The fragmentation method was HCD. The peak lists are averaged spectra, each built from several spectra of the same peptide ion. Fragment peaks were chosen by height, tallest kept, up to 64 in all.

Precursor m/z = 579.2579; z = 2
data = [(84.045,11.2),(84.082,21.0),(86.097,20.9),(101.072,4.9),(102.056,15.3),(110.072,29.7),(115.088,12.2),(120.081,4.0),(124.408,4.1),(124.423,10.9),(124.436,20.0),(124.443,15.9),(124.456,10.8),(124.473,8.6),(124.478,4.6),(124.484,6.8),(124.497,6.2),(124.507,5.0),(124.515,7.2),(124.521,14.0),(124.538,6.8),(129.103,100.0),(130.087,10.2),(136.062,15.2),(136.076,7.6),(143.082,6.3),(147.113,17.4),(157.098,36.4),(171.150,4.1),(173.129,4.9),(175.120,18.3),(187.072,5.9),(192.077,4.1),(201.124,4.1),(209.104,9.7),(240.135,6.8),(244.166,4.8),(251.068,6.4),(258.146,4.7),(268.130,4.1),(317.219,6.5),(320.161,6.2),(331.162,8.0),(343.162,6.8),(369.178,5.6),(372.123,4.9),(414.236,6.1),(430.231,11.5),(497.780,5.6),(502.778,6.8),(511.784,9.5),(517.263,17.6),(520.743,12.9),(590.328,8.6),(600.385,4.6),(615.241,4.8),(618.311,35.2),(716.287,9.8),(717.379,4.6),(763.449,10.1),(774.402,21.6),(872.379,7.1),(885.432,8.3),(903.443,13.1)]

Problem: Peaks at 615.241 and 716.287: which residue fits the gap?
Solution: Observed difference: 101.046. Matching residue: threonine (T). Residue mass: 101.048.

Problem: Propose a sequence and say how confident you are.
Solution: GVEGVTSVS(ph)DK
ID confidence: 0.90
Other possibilities: GVEGVTS(ph)VSDK, 0.10
Positional isomers that this scan does not fully resolve.

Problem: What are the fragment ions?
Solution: 84.045 -> immonium E-H2O, 84.082 -> immonium K-NH3, 102.056 -> immonium E, 129.103 -> a2, 130.087 -> y1-NH3, 147.113 -> y1, 157.098 -> b2, 173.129 -> internal-VT-CO, 187.072 -> internal-EG, 201.124 -> internal-VT, 258.146 -> a3, 268.130 -> b3-H2O, 331.162 -> y3-H3PO4, 343.162 -> b4, 430.231 -> y4-H3PO4, 517.263 -> y5-H3PO4, 615.241 -> y5, 618.311 -> y6-H3PO4, 716.287 -> y6, 717.379 -> y7-H3PO4, 774.402 -> y8-H3PO4, 872.379 -> y8, 903.443 -> y9-H3PO4

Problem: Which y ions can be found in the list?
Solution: y1, y5, y6 and y8.

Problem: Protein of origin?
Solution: Osmotically-inducible protein Y (osmY, P0AFH8), residues 108 to 118.

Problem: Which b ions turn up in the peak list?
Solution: b2 and b4.

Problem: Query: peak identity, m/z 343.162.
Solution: m/z 343.162 is due to b4, that is, the first 4 residues (GVEG), charge 1+.